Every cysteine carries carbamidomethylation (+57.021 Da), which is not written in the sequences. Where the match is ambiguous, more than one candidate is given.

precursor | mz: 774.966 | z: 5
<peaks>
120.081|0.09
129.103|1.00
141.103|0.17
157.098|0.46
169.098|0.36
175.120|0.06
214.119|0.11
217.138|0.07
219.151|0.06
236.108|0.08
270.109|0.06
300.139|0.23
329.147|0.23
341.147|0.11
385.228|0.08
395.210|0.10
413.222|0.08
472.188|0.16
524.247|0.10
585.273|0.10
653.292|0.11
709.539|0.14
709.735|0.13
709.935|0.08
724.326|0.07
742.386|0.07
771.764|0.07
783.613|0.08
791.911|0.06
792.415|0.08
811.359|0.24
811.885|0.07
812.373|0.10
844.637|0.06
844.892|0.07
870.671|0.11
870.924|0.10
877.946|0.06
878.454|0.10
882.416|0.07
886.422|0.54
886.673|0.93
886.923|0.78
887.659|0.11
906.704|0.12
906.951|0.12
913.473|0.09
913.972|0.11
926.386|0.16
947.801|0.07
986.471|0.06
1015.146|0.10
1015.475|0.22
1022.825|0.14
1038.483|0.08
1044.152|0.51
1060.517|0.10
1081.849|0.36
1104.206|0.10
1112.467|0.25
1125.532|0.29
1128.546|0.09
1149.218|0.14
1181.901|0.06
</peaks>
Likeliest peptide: GVGDPAM[Oxidation]ISSDTSYLSSRGRMIKWFWDSAEEGYR - 0.45; alternatively GVGDPAMISSDTSYLSSRGRM[Oxidation]IKWFWDSAEEGYR - 0.45
The site of the modification is ambiguous.
Protein's organism: Homo sapiens
Neutral mass: 3869.794 Da
Interpreted peaks, assuming the first:
m/z 175.120: y1+
m/z 395.210: y3+
m/z 524.247: y4+
m/z 653.292: y5+
m/z 724.326: y6+
m/z 811.359: y7+
m/z 926.386: y8+
m/z 1112.467: y9+
m/z 1125.532: y28+++
m/z 1149.218: y29+++
m/z 157.098: b2+
m/z 214.119: b3+
m/z 329.147: b4+
m/z 1128.546: y18-H2O++
m/z 129.103: a2+
m/z 270.109: int GDP
m/z 341.147: int GDPA
m/z 120.081: imm(F)

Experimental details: Sample from Homo sapiens. Cleaved with trypsin. Which fragmentation method? HCD.